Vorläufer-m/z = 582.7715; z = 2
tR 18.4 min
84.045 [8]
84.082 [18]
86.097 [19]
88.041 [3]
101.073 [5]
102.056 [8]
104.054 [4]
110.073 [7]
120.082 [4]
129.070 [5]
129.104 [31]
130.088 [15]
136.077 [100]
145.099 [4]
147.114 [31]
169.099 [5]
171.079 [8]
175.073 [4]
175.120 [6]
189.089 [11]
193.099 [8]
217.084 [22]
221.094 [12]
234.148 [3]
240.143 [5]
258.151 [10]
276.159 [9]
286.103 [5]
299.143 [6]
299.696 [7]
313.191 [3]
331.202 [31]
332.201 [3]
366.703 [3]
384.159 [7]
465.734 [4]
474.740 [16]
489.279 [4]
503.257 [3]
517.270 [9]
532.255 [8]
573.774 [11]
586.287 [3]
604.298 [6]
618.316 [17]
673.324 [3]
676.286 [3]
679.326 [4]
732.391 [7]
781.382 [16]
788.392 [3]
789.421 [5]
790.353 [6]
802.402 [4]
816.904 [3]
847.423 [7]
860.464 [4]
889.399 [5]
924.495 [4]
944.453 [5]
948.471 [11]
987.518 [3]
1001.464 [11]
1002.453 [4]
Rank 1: YGYYTGEPSK [0.99]
Modified residues: none | Monoisotopic mass: 1163.5135 Da | Error: +12.8 ppm | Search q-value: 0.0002 | Protein match: Glutathione S-transferase 3, mitochondrial (MGST3, O14880) | Taxon: Homo sapiens
Explained peaks: 84.045 is Imm-E-H2O; 84.082 is Imm-K-NH3; 102.056 is Imm-E; 129.104 is y1-H2O; 130.088 is y1-NH3; 136.077 is Imm-Y; 147.114 is y1; 193.099 is a2; 221.094 is b2; 234.148 is y2; 313.191 is y3-H2O; 331.202 is y3; 384.159 is b3; 517.270 is y5; 618.316 is y6; 781.382 is y7; 944.453 is y8; 1001.464 is y9

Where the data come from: Organism of origin: Homo sapiens. Experimental condition: strain: HK-2; material: cells. Proteolysis: trypsin. Spectra were recorded on Q Exactive using HCD fragmentation.